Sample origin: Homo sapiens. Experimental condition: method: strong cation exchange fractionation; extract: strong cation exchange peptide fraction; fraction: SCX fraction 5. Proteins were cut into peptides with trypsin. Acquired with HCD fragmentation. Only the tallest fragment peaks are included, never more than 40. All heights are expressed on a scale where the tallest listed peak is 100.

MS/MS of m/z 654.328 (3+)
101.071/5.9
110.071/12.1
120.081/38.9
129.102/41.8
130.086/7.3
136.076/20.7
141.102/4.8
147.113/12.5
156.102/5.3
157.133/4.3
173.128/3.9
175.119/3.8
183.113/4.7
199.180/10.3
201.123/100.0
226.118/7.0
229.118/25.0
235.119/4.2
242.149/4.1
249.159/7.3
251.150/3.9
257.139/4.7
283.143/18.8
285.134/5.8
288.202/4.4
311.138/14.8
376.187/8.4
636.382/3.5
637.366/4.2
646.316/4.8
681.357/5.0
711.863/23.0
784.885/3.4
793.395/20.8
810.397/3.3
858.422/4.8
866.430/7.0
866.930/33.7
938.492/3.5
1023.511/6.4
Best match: DIFYIENQKEYENKK, high, 99%
Mods: none
Molecular formula: C89H133N21O29
Cleavages seen: 7 of 14
Protein match: Phosphorylated adapter RNA export protein (PHAX, Q9H814)
Residues: 306-320
Organism: Homo sapiens
Measured neutral mass: 1959.962 Da
Peak assignments:
101.071,Q immonium
120.081,F immonium
129.102,y1-H2O
130.086,y1-NH3
136.076,Y immonium
147.113,y1
201.123,a2
229.118,b2
283.143,internal-FY-CO
311.138,internal-FY
376.187,b3
646.316,y10-H2O++
681.357,y5
711.863,y11++
784.885,y12-NH3++
793.395,y12++
810.397,y6
858.422,y13-NH3++
866.930,y13++
938.492,y7